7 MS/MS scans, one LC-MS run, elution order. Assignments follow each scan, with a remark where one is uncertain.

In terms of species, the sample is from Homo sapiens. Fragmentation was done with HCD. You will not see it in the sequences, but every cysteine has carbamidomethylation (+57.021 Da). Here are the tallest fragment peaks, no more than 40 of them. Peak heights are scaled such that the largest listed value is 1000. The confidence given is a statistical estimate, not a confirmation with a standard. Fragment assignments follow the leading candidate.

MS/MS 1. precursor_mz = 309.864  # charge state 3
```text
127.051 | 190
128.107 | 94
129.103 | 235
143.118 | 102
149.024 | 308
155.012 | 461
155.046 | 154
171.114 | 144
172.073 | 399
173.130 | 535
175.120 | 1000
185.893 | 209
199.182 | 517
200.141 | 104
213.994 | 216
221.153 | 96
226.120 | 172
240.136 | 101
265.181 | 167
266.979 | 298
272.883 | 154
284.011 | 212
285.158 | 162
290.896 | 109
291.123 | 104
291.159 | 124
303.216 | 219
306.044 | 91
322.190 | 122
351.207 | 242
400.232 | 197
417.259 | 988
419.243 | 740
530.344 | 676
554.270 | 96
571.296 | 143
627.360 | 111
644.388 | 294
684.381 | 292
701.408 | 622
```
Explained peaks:
y1 175.120
y2 303.216
y3 417.259
y4 530.344
y5 644.388
y6 701.408
y6^2+ 351.207
y3-17 400.232
y5-17 627.360
y6-17 684.381
a2 199.182
int. LG-28 143.118
int. LG 171.114
int. GN 172.073
int. LGN 285.158
Assignment: LLGNINKR
Confidence in the match: 99%
Close rivals: none close
Mods: none | Species: Homo sapiens | Residues whose order the peaks leave open: none

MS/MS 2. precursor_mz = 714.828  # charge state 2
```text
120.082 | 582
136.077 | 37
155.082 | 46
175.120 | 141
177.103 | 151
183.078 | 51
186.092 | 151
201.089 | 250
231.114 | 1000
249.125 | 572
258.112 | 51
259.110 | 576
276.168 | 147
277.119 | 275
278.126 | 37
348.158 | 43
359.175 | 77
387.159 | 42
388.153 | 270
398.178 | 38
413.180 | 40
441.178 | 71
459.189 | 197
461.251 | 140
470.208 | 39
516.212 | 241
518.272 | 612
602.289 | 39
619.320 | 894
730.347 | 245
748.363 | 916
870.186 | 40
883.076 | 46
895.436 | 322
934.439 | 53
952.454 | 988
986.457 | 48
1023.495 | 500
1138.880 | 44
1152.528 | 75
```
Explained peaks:
y1 175.120
y2 276.168
y4 461.251
y5 518.272
y6 619.320
y7 748.363
y8 895.436
y9 952.454
y10 1023.495
y11 1152.528
b2 277.119
y6-17 602.289
y7-18 730.347
y9-18 934.439
b2-18 259.110
b3-18 388.153
b4-18 459.189
b5-18 516.212
a2 249.125
int. EA-18 183.078
int. EA 201.089
int. EAG 258.112
int. FEA 348.158
immonium F 120.082
Assignment: EFEAGFETGGQTR
Confidence in the match: 99%
Close rivals: none close
Mods: none | Species: Homo sapiens | Residues whose order the peaks leave open: E1-F2, G10-Q11

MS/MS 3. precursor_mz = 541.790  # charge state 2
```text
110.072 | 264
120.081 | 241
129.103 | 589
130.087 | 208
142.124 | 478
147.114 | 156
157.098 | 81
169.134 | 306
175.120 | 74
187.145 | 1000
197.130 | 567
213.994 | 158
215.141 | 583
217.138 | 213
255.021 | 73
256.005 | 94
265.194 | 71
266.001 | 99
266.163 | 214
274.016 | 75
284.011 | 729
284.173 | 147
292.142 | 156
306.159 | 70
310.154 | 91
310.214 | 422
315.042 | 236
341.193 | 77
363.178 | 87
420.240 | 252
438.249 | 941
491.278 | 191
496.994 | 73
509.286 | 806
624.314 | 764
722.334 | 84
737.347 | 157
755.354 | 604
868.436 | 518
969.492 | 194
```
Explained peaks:
y1 147.114
y2 284.173
y3 341.193
y4 438.249
y5 509.286
y6 624.314
y7 755.354
y8 868.436
y9 969.492
b2 215.141
y1-18 129.103
y1-17 130.087
y2-18 266.163
y4-18 420.240
y7-18 737.347
b2-18 197.130
b3-18 310.214
a2 187.145
int. PGH 292.142
int. APGH 363.178
immonium H 110.072
Assignment: ITLMDAPGHK
Confidence in the match: 99%
Close rivals: none close
Mods: none | Species: Homo sapiens | Residues whose order the peaks leave open: none

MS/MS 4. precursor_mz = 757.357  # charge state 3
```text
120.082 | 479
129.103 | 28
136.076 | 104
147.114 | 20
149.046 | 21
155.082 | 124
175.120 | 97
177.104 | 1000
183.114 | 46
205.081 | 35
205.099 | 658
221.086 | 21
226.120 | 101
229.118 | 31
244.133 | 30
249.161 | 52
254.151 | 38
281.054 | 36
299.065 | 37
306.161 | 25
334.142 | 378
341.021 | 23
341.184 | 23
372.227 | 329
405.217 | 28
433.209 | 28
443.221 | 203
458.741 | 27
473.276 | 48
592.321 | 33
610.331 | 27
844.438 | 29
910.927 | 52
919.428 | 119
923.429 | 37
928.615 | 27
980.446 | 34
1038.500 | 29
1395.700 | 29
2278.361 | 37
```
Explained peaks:
y1 147.114
y3 372.227
y4 473.276
y5 610.331
y7 844.438
y9 1038.500
y17^2+ 919.428
b2 205.099
b3 334.142
b4 433.209
y1-18 129.103
y5-18 592.321
y17-17^2+ 910.927
a2 177.104
a4 405.217
int. PG 155.082
int. PQ 226.120
int. EV 229.118
int. GVS 244.133
int. VPG 254.151
int. PGVS 341.184
immonium F 120.082
Assignment: GFEVPGVSSEENGHSFHTPQK
Confidence in the match: 90%
Close rivals: none close
Mods: none | Species: Homo sapiens | Residues whose order the peaks leave open: G1-F2, P5-N12, G13-H14, S15-F16, P19-Q20

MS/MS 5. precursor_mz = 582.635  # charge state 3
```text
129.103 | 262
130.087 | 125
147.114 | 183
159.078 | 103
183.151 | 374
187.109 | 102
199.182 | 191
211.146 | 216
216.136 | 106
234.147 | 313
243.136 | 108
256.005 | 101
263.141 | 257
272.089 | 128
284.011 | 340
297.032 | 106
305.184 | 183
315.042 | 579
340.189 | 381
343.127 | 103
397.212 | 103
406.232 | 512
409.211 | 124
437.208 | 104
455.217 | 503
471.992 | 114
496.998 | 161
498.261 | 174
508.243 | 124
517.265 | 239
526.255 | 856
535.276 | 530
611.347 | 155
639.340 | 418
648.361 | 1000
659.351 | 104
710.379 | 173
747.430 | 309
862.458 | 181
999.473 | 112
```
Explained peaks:
y1 147.114
y2 234.147
y3 305.184
y4 406.232
y5 535.276
y6 648.361
y7 747.430
y8 862.458
b2 211.146
b3 340.189
b4 455.217
b5 526.255
b6 639.340
b7 710.379
b10 999.473
y1-18 129.103
y1-17 130.087
y2-18 216.136
y5-18 517.265
b4-18 437.208
b5-18 508.243
a2 183.151
a5 498.261
a6 611.347
int. AS 159.078
int. IE 243.136
Assignment: PIEDAIASSDVLETASK
Confidence in the match: 99%
Close rivals: none close
Mods: none | Species: Homo sapiens | Residues whose order the peaks leave open: P1-I2

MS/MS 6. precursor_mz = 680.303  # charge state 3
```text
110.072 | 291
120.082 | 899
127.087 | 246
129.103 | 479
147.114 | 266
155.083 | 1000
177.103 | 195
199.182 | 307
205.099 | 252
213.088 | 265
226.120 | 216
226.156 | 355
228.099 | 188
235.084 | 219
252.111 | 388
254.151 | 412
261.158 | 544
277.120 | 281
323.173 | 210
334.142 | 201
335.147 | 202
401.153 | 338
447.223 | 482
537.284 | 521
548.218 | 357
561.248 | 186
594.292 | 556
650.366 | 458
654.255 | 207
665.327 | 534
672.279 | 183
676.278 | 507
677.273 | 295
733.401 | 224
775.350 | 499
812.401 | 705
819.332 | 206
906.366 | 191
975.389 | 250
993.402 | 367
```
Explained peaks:
y5 561.248
y7 819.332
y8 906.366
y9 993.402
y6-18 672.279
y9-18 975.389
b2-17 213.088
b4-17 401.153
b5-17 548.218
b6-18 676.278
b6-17 677.273
b7-18 775.350
int. VPG 254.151
int. GFE 334.142
immonium H 110.072
immonium F 120.082
Assignment: QTMGFEVPGVSSEENGHSF
Confidence in the match: 60%
Close rivals: none close
Probable co-eluting peptide: NHTLALTETGSVFAFGENK [z=3] - y1 147.114, b2 252.111, y2 261.158, y4 447.223, y5 594.292, b6 650.366, y6 665.327

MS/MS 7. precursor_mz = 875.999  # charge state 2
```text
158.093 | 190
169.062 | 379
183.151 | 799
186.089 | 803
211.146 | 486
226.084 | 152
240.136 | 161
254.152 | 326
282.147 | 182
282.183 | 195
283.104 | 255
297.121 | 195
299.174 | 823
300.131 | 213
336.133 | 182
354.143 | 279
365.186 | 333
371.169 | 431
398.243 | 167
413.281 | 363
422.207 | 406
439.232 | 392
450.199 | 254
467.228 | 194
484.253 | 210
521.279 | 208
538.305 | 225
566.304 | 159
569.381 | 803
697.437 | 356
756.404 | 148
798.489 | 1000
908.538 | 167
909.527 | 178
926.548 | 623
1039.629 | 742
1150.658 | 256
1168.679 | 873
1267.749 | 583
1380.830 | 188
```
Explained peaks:
y4 413.281
y5 569.381
y6 697.437
y7 798.489
y8 926.548
y9 1039.629
y10 1168.679
y11 1267.749
y12 1380.830
b2 186.089
b3 300.131
b4 371.169
b5 484.253
y8-18 908.538
y8-17 909.527
y10-18 1150.658
b2-17 169.062
b3-17 283.104
b4-17 354.143
b5-17 467.228
b6-17 566.304
a2 158.093
int. PI-28 183.151
int. PI 211.146
int. PIA 282.183
int. NAL 299.174
int. NALV 398.243
Assignment: GQNALVELQTQRPIAL
Confidence in the match: 99%
Close rivals: none close
Mods: none | Species: Homo sapiens | Residues whose order the peaks leave open: G1-Q2, P13-L16